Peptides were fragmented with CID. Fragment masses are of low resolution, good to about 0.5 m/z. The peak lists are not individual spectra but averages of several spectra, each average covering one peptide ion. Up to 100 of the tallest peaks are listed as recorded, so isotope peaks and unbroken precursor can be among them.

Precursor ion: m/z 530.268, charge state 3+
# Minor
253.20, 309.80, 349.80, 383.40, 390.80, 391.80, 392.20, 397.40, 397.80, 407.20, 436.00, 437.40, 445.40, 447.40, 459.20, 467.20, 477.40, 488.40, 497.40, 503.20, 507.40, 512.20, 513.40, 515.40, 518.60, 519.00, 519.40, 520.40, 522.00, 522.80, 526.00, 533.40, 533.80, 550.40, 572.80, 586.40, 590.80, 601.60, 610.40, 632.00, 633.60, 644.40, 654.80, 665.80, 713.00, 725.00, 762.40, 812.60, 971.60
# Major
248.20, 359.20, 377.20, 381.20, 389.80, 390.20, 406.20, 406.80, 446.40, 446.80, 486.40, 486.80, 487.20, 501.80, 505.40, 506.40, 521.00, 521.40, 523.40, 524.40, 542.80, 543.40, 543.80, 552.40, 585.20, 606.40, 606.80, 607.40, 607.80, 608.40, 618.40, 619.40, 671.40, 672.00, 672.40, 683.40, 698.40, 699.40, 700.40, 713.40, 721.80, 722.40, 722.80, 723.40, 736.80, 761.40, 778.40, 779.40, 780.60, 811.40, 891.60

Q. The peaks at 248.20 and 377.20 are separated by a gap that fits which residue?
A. The interval measures 129.00 and matches glutamate (E), residue mass 129.04.

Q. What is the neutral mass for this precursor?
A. The value is 1587.782 Da, the product of (m/z − 1.00728) and 3.

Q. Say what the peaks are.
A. 248.20 y2 +TK, 377.20 y3 +E, 505.40 y4 +Q, 253.20 y4++, 618.40 y5 +L, 778.40 y6 +C(+57.02), 389.80 y6++, 446.40 y7++ +L, 585.20 b5, 698.40 b6 +I, 349.80 b6++, 811.40 b7 +L, 406.20 b7++, 971.60 b8 +C(+57.02), 486.40 b8++, 542.80 b9++ +L, 606.80 b10++ +Q, 671.40 b11++ +E, 721.80 b12++ +T, 359.20 y3-H2O, 524.40 p-H2O+++, 506.40 y4 isotope, 619.40 y5 isotope, 699.40 b6 isotope, 779.40 y6 isotope, 812.60 b7 isotope

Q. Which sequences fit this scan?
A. KEDPDILC(+57.02)LQETK (0.99)

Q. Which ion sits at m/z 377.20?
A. m/z 377.20: y3, the last 3 residues (ETK), charge 1+.

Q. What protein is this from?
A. DNA repair nuclease APEX1 (apex1, A0MTA1), residues 79 to 91.

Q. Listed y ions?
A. y2, y3, y4, y5, y6 and y7.